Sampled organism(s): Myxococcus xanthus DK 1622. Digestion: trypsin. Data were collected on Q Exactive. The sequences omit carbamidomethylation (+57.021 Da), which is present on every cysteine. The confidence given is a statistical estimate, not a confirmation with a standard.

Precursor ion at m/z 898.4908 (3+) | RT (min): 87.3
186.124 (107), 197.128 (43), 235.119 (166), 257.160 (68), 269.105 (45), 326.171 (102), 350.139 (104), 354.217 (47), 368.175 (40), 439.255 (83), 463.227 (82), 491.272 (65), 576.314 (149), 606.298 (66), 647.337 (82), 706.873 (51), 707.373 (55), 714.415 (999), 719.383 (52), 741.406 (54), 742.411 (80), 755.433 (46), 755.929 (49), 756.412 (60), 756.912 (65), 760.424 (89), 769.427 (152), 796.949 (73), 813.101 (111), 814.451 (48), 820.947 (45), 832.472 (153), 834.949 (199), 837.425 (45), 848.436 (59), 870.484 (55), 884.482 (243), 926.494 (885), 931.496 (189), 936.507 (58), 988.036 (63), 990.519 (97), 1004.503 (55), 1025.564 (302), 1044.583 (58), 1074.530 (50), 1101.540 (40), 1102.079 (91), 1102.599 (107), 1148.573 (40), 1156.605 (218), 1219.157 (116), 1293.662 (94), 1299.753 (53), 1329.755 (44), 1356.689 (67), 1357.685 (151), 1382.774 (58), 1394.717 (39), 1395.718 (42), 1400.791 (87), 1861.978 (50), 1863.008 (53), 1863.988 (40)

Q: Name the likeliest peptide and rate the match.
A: AGKPHDLLPLSGLTHMVPDPLVTER
Certainty: 99%
Other possibilities: none in contention

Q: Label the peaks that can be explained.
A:
186.12	int(GK)
197.13	int(VP)
235.12	int(PH)
257.16	b3
269.11	int(HM)
326.17	int(DPL)
354.22	b4
368.18	int(HMV)
439.26	int(DLLP)
463.23	int(PHDL)
491.27	b5
576.31	int(PHDLL)
606.30	b6
647.34	y11++
714.42	y6
719.38	b7
760.42	b15-H2O++
769.43	b15++
813.10	y22+++
814.45	b8-H2O
832.47	b8
834.95	b16++
884.48	b17++
926.49	y8
931.50	y17++
988.04	y18++
990.52	b19++
1025.56	y9
1044.58	y19++
1156.61	y10
1219.16	y22++
1293.66	y11
1299.75	b13
1382.77	b14-H2O
1394.72	y12
1395.72	y12 iso1
1400.79	b14
1861.98	y17